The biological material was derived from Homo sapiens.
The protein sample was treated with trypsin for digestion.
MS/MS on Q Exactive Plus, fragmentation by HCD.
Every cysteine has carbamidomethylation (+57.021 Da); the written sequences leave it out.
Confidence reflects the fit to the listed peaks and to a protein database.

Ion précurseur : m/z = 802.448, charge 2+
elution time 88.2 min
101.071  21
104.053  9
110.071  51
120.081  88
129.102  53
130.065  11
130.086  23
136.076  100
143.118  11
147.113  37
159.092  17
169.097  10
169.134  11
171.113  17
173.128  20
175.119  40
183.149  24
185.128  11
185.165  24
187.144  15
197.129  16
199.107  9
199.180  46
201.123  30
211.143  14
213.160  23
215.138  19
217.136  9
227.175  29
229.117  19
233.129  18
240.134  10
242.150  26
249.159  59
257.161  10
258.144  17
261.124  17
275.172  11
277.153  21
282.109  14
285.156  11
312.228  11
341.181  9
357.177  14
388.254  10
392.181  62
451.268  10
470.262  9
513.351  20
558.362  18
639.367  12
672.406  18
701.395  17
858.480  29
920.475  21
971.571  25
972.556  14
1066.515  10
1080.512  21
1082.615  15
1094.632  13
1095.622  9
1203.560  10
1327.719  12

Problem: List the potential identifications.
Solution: IYDLQLWNGLLQK (prob. 99%)

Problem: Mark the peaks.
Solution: Q immonium 101.071, y1-H2O 129.102, y1-NH3 130.086, Y immonium 136.076, y1 147.113, W immonium 159.092, a2 249.159, y2-H2O 257.161, y2-NH3 258.144, y2 275.172, b2 277.153, int(NGL) 285.156, int(DLQ) 357.177, y3 388.254, b3 392.181, int(DLQL) 470.262, y5 558.362, y6 672.406, y7 858.480, y8 971.571, y11 1327.719

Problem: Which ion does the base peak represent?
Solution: m/z 136.076 is Y immonium: the immonium ion of tyrosine.

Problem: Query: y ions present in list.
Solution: y1, y2, y3, y5, y6, y7, y8 and y11.

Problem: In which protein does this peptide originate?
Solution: Kinetochore-associated protein 1 (KNTC1, P50748), residues 1973 to 1985.

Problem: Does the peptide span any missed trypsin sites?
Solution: The peptide contains none.